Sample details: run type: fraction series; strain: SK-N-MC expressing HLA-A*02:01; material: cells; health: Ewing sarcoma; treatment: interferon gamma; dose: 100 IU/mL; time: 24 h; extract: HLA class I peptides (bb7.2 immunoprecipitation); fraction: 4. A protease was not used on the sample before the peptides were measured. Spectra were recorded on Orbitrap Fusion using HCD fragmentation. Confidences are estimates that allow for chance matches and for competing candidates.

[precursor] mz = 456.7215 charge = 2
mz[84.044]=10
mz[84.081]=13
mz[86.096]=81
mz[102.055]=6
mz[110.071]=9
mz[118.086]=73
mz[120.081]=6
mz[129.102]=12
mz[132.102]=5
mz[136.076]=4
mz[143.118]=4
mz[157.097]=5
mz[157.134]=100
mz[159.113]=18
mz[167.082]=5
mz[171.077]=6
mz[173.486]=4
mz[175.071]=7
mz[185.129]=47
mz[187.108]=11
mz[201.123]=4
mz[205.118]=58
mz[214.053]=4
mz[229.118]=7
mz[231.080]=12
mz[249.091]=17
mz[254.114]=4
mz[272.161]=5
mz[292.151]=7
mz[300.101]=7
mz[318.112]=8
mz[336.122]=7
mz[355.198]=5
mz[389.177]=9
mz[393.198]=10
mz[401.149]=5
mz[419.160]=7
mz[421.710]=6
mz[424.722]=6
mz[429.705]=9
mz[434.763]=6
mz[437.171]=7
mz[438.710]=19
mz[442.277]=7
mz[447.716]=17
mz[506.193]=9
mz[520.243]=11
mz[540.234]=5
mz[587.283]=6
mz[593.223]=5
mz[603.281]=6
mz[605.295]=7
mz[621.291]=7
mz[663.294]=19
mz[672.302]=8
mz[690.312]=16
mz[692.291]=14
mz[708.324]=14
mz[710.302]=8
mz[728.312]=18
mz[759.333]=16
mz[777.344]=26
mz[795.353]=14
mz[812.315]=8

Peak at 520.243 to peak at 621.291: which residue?
Spacing 101.048 -> threonine (T), residue mass 101.048.

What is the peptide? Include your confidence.
ALSTM[+15.9949]TSSV (very high, 99%)

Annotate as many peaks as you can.
86.096,imm L/I
118.086,y_1
157.134,a_2
175.071,int(SS)
185.129,b_2
187.108,y_2-H2O
201.123,int(LS)
205.118,y_2
231.080,int(TM[+15.9949]-H2O)
249.091,int(TM[+15.9949])
272.161,b_3
292.151,y_3
318.112,int(STM[+15.9949]-H2O)
336.122,int(STM[+15.9949])
355.198,b_4-H2O
393.198,y_4
424.722,precursor-CH4SO++
437.171,int(STM[+15.9949]T)
447.716,precursor-H2O++
520.243,b_5
540.234,y_5
603.281,b_6-H2O
621.291,b_6
690.312,b_7-H2O
708.324,b_7
710.302,y_7-H2O
728.312,y_7
777.344,b_8-H2O
795.353,b_8

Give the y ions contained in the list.
y1, y2, y3, y4, y5 and y7.

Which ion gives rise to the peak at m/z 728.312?
At m/z 728.312: y_7, corresponding to the last 7 residues (STMTSSV), charge 1+.